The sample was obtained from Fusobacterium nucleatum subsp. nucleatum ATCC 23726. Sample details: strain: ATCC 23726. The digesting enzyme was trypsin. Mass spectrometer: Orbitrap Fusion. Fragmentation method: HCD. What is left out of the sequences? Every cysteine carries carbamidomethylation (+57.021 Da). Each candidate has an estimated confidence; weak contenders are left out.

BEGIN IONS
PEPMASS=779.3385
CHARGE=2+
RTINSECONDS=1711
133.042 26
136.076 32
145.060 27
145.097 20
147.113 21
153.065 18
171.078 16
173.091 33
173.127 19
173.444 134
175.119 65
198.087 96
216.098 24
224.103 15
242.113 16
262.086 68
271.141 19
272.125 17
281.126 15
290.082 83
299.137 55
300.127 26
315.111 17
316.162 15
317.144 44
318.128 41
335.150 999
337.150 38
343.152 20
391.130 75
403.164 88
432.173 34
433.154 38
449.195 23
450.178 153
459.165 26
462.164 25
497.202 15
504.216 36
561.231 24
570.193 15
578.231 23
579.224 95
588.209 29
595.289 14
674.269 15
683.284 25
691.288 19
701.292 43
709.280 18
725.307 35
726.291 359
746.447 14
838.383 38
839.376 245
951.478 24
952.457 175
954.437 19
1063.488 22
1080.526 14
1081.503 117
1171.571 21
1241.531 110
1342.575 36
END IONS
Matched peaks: y1 +R at 175.119, y2 +C at 335.150, y3 +N(+0.98) at 450.178, y4 +E at 579.224, y5 +F at 726.291, y6 +I at 839.376, y7 +L at 952.457, y8 +E at 1081.503, y9 +C at 1241.531, y10 +T at 1342.575, b2 +GS at 145.060, b3 +A at 216.098, b4 +T at 317.144, y2-NH3 at 318.128, y3-NH3 at 433.154, y8-H2O at 1063.488, b3-H2O at 198.087, b4-H2O at 299.137, b5-H2O at 459.165, b6-H2O at 588.209, b7-H2O at 701.292, internal AT-CO at 145.097, internal AT at 173.091, internal TC at 262.086, internal CE at 290.082, internal TCE at 391.130, internal CEL at 403.164, internal ATCE at 462.164, internal TCEL at 504.216, Imm-C(cam) at 133.042
Proposed peptide: GSATCELIFEN(+0.98)CR
Certainty: near certain
PTMs: deamidation on N11
Calculated monoisotopic mass: 1556.6599 Da
Precursor mass error: +1.6 ppm
Bond coverage: 11 of 12
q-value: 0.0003
Measured neutral mass: 1556.662 Da
Residues the ladder does not order: G1-S2